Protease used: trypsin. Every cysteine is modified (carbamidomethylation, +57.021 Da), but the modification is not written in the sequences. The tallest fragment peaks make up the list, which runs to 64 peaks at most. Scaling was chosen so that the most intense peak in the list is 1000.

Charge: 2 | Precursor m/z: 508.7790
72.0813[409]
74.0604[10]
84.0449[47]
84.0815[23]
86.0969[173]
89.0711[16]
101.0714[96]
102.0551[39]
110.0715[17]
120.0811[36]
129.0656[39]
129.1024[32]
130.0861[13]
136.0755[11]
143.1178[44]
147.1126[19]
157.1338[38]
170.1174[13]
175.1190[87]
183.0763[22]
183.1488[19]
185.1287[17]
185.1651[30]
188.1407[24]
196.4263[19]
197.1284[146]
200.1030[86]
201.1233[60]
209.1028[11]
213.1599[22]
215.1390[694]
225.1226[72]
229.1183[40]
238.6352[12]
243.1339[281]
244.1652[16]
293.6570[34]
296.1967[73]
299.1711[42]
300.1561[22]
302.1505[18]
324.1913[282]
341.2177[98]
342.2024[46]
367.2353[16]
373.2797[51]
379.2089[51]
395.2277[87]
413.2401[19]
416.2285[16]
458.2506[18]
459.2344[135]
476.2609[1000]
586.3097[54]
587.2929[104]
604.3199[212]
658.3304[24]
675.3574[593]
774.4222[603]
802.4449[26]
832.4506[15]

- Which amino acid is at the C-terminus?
  R, arginine.

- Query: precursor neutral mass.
  By the relation M = (m/z − 1.00728) × 2, M is 1015.543 Da.

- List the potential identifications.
  EIVAQPGFR - 0.99

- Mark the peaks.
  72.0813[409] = imm(V)
74.0604[10] = unknown
84.0449[47] = imm(E-18)
84.0815[23] = unknown
86.0969[173] = imm(L/I)
89.0711[16] = unknown
101.0714[96] = imm(Q)
102.0551[39] = a1
110.0715[17] = unknown
120.0811[36] = imm(F)
129.0656[39] = unknown
129.1024[32] = unknown
130.0861[13] = unknown
136.0755[11] = unknown
143.1178[44] = unknown
147.1126[19] = unknown
157.1338[38] = unknown
170.1174[13] = unknown
175.1190[87] = y1
183.0763[22] = unknown
183.1488[19] = unknown
185.1287[17] = unknown
185.1651[30] = internal IV-28
188.1407[24] = unknown
196.4263[19] = unknown
197.1284[146] = unknown
200.1030[86] = internal AQ
201.1233[60] = unknown
209.1028[11] = unknown
213.1599[22] = internal IV
215.1390[694] = a2
225.1226[72] = b2-18
229.1183[40] = unknown
238.6352[12] = y4^2
243.1339[281] = b2
244.1652[16] = unknown
293.6570[34] = unknown
296.1967[73] = unknown
299.1711[42] = internal VAQ
300.1561[22] = unknown
302.1505[18] = internal PGF
324.1913[282] = b3-18
341.2177[98] = unknown
342.2024[46] = b3
367.2353[16] = unknown
373.2797[51] = unknown
379.2089[51] = y3
395.2277[87] = b4-18
413.2401[19] = b4
416.2285[16] = unknown
458.2506[18] = y4-18
459.2344[135] = y4-17
476.2609[1000] = y4
586.3097[54] = unknown
587.2929[104] = y5-17
604.3199[212] = y5
658.3304[24] = y6-17
675.3574[593] = y6
774.4222[603] = y7
802.4449[26] = unknown
832.4506[15] = unknown

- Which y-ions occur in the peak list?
  y1, y3, y4, y5, y6 and y7.

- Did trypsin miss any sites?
  Missed sites: 0.

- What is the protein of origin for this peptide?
  Orc1-like AAA ATPase domain-containing protein (SMACR_09356, A0A8S8ZAD2), residues 419 to 427.

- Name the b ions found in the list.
  b2, b3 and b4.